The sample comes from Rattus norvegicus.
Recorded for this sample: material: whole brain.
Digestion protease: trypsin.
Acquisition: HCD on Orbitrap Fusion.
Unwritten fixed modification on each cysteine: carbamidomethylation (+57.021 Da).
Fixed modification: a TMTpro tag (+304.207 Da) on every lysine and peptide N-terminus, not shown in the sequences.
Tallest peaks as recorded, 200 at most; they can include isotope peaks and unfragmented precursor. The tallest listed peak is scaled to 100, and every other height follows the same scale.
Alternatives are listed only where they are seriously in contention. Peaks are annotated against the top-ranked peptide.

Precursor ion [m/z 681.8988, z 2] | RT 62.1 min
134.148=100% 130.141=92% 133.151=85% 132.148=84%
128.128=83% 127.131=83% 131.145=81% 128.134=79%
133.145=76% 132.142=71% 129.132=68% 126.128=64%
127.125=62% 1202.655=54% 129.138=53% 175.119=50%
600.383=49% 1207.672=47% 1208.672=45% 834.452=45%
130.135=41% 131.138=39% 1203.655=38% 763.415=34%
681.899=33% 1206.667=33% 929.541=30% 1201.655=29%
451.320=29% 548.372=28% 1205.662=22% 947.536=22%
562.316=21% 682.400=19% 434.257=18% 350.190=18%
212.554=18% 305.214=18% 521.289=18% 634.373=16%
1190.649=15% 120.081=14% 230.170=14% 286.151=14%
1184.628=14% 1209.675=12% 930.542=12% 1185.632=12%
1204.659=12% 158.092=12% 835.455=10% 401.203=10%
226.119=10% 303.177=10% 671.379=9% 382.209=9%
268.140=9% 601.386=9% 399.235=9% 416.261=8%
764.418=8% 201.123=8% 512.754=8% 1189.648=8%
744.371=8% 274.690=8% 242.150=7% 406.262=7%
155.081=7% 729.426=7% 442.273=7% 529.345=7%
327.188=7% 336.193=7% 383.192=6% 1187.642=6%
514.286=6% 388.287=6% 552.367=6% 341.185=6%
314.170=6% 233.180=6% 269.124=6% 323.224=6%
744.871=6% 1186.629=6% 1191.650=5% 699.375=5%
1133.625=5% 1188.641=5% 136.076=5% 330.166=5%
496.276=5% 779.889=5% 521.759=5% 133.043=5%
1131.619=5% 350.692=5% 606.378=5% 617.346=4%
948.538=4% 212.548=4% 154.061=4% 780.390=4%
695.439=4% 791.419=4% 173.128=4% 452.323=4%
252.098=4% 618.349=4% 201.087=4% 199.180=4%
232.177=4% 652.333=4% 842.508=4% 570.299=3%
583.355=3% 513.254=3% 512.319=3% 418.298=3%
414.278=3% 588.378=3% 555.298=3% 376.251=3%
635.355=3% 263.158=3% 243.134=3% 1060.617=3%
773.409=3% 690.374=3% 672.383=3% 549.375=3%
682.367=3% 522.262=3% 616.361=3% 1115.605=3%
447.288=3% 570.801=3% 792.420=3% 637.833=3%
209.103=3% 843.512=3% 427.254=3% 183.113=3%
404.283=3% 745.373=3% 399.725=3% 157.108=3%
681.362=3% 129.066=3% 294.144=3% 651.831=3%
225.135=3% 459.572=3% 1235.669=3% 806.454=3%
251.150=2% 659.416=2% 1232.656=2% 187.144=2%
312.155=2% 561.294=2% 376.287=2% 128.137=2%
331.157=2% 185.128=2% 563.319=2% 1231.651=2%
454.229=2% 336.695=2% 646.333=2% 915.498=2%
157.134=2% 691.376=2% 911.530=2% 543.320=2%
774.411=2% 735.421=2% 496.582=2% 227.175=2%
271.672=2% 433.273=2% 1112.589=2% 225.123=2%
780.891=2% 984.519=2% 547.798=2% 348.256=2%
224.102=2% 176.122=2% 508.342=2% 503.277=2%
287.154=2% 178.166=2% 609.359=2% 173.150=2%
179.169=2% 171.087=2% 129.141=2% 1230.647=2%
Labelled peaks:
* 175.119 = y1
* 303.177 = y2
* 416.261 = y3
* 529.345 = y4
* 600.383 = y5
* 729.426 = y6
* 842.508 = y7
* 929.541 = y8
* 434.257 = b1
* 521.289 = b2
* 634.373 = b3
* 763.415 = b4
* 834.452 = b5
* 947.536 = b6
* 1060.617 = b7
* 157.108 = y1-18
* 158.092 = y1-17
* 286.151 = y2-17
* 399.235 = y3-17
* 512.319 = y4-17
* 583.355 = y5-17
* 911.530 = y8-18
* 503.277 = b2-18
* 616.361 = b3-18
* 406.262 = a1
* 606.378 = a3
* 735.421 = a4
* 806.454 = a5
* 681.899 = parent^2+
* 312.155 = int SLE-18
* 314.170 = int LEA
* 330.166 = int SLE
* 401.203 = int SLEA
* 427.254 = int LEAL
* 305.214 = cleaved tag
* 126.128 = tag reporter
* 127.125 = tag reporter
* 127.131 = tag reporter
* 128.128 = tag reporter
* 128.134 = tag reporter
* 128.137 = tag reporter
* 129.132 = tag reporter
* 129.138 = tag reporter
* 129.141 = tag reporter
* 130.135 = tag reporter
* 130.141 = tag reporter
* 131.138 = tag reporter
* 131.145 = tag reporter
* 132.142 = tag reporter
* 132.148 = tag reporter
* 133.145 = tag reporter
* 133.151 = tag reporter
* 134.148 = tag reporter
* 176.122 = y1 iso1
* 287.154 = y2-17 iso1
* 601.386 = y5 iso1
* 682.400 = parent^2+ iso1
* 764.418 = b4 iso1
* 835.455 = b5 iso1
* 843.512 = y7 iso1
* 930.542 = y8 iso1
* 948.538 = b6 iso1
Candidate: ESLEALLQR
Confidence: 99%
Close rivals: none found
Chemical formula: C53[13C]7H104N14[15N]2O19; Mass error: -0.6 ppm; Matched intensity: 64%; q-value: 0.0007; Observed mass: 1361.783 Da; Residues whose order the peaks leave open: none